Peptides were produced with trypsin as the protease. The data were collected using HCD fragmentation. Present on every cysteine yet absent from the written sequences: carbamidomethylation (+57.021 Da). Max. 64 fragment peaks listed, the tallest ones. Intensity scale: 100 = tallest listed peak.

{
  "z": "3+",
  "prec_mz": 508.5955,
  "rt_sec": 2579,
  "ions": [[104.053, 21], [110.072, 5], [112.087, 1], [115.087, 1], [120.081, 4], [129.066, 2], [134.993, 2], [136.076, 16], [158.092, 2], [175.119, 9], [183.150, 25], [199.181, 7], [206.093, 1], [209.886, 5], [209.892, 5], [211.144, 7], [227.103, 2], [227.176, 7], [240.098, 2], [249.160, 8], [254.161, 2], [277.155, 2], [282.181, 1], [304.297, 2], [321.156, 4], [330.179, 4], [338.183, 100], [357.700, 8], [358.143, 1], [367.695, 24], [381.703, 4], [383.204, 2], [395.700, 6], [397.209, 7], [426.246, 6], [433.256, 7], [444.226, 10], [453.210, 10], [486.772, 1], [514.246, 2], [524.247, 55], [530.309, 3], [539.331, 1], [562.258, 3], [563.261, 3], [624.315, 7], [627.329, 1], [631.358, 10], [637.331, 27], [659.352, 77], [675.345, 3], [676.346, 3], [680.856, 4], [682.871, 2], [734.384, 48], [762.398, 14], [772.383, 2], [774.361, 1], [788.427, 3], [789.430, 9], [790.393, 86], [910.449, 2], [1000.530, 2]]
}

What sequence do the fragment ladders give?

The precursor, m/z 508.5955 with charge state 3+, has neutral mass 1522.765 Da.

y ions: C-terminus first, starting mass water plus a proton (19.018):
y1 175.119: +156.101 = R
y2 338.183: +163.064 = Y
y3 453.210: +115.027 = D
y4 524.247: +71.037 = A
y5 637.331: +113.084 = L/I
y6 734.384: +97.053 = P
MH+ - last y ion: 789.39 = a stretch of undetermined residues

For the b series, read from the N-terminus and start from a proton (1.007):
b2 277.155: +276.148 = a gap that fits L/I + Y (order open)
b3 433.256: +156.101 = R
b4 530.309: +97.053 = P
b5 659.352: +129.043 = E
b6 790.393: +131.041 = M
b8 1000.530: +210.137 = a gap that fits L/I + P (order open)

Result: {276.148}RPEMPLADYR, incomplete where a mass is shown. Read L as L or I.

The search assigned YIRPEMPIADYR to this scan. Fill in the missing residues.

276.148: YI, 276.147 by calculation
Peptide mass: 1522.760 Da (calculated).

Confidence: near certain
Identified fragments: 338.183: y2; 790.393: b6; 659.352: b5; 524.247: y4; 734.384: y6; 637.331: y5; 183.150: int(PI-CO); 367.695: y6²⁺; 104.053: Imm-M; 136.076: Imm-Y; 762.398: a6; 444.226: b7²⁺; 631.358: a5; 453.210: y3; 175.119: y1; 249.160: a2; 624.315: y10²⁺; 433.256: b3; 211.144: int(PI); 397.209: int(PIAD); 395.700: b6²⁺; 330.179: b5²⁺; 680.856: y11²⁺; 321.156: y2-NH3; 530.309: b4; 227.103: int(PE); 277.155: b2; 254.161: int(RP); 383.204: int(RPE); 1000.530: b8; 514.246: int(RPEM); 158.092: y1-NH3; 772.383: b6-H2O; 282.181: int(PIA); 358.143: int(PEM); 112.087: Imm-R-NH3